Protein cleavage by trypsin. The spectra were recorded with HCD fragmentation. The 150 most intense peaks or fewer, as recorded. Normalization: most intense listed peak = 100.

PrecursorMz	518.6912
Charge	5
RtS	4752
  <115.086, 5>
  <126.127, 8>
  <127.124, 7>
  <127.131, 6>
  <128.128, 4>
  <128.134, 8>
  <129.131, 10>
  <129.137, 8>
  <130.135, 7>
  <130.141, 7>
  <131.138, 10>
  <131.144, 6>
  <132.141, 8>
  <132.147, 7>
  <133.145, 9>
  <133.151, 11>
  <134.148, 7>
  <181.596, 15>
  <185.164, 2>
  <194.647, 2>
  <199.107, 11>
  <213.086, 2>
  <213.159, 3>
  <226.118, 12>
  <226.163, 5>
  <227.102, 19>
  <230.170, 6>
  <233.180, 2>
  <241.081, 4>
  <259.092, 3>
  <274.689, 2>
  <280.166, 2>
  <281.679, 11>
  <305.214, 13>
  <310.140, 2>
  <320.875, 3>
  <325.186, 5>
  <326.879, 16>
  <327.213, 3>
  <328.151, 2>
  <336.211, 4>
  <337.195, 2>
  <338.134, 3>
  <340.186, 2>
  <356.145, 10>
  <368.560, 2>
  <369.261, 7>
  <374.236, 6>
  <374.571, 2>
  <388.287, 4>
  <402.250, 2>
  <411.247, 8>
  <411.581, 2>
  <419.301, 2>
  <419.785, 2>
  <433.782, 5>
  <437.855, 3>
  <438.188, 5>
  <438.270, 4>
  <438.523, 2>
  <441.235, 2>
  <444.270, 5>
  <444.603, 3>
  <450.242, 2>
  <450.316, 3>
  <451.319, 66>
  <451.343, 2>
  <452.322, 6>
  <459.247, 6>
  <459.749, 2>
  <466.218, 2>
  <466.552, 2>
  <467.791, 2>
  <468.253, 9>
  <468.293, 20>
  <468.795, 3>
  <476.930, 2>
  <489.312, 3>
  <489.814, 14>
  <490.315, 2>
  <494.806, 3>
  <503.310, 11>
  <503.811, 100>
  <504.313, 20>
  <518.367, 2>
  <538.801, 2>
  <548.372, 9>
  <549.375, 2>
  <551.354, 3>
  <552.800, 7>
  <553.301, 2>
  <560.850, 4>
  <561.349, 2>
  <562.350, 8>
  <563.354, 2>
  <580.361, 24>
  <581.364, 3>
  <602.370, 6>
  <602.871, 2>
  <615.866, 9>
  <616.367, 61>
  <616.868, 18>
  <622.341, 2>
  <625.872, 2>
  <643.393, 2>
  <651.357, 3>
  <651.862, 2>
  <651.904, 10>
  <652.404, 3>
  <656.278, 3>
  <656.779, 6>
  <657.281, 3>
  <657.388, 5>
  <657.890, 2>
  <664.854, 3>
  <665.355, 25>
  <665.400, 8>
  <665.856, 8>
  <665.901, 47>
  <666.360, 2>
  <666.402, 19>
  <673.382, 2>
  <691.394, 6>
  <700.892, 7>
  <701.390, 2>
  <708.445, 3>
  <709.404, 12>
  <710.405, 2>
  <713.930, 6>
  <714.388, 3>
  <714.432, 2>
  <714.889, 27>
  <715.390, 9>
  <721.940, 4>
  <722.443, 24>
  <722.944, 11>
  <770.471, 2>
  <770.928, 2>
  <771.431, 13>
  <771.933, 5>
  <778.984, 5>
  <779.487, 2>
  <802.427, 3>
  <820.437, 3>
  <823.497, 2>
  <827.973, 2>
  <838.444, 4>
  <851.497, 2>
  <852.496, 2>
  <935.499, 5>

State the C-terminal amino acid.
It is lysine (K).

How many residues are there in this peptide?
14 residues.

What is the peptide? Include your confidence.
[TMTpro]-K[TMTpro]ES[Phospho]APQVLLPEEEK[TMTpro]
Assignment confidence: near certain
Alternatives: none

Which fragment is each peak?
| m/z | ion |
|---|---|
| 126.13 | reporter |
| 127.12 | reporter |
| 127.13 | reporter |
| 128.13 | reporter |
| 128.13 | reporter |
| 129.13 | reporter |
| 129.14 | reporter |
| 130.14 | reporter |
| 130.14 | reporter |
| 131.14 | reporter |
| 131.14 | reporter |
| 132.14 | reporter |
| 132.15 | reporter |
| 133.15 | reporter |
| 133.15 | reporter |
| 134.15 | reporter |
| 185.16 | internal-VL-CO |
| 199.11 | internal-PE-CO |
| 213.16 | internal-VL |
| 226.12 | internal-PQ |
| 226.16 | y1^2+ |
| 227.10 | internal-PE |
| 241.08 | internal-EE-H2O |
| 259.09 | internal-EE |
| 281.68 | y2-H2O^2+ |
| 305.21 | whole tag |
| 325.19 | internal-PQV |
| 338.13 | internal-PEE-H2O |
| 340.19 | internal-LPE |
| 356.15 | internal-PEE |
| 369.26 | b1^2+ |
| 433.78 | b2^2+ |
| 438.27 | internal-PQVL |
| 451.32 | y1 |
| 452.32 | y1 isotope |
| 459.25 | y5-H2O^2+ |
| 459.75 | y5-H2O^2+ isotope |
| 468.25 | y5^2+ |
| 468.29 | b3-H3PO4^2+ |
| 468.80 | b3-H3PO4^2+ isotope |
| 503.81 | b4-H3PO4^2+ |
| 504.31 | b4-H3PO4^2+ isotope |
| 551.35 | internal-PQVLL |
| 552.80 | b4^2+ |
| 553.30 | b4^2+ isotope |
| 562.35 | y2-H2O |
| 563.35 | y2-H2O isotope |
| 580.36 | y2 |
| 581.36 | y2 isotope |
| 616.37 | b6-H3PO4^2+ |
| 616.87 | b6-H3PO4^2+ isotope |
| 665.36 | b6^2+ |
| 665.86 | b6^2+ isotope |
| 665.90 | b7-H3PO4^2+ |
| 666.36 | b6^2+ 2nd isotope |
| 666.40 | b7-H3PO4^2+ isotope |
| 691.39 | y3-H2O |
| 709.40 | y3 |
| 710.41 | y3 isotope |
| 714.89 | b7^2+ |
| 715.39 | b7^2+ isotope |
| 722.44 | b8-H3PO4^2+ |
| 722.94 | b8-H3PO4^2+ isotope |
| 771.43 | b8^2+ |
| 771.93 | b8^2+ isotope |
| 778.98 | b9-H3PO4^2+ |
| 779.49 | b9-H3PO4^2+ isotope |
| 820.44 | y4-H2O |
| 827.97 | b9^2+ |
| 838.44 | y4 |
| 935.50 | y5 |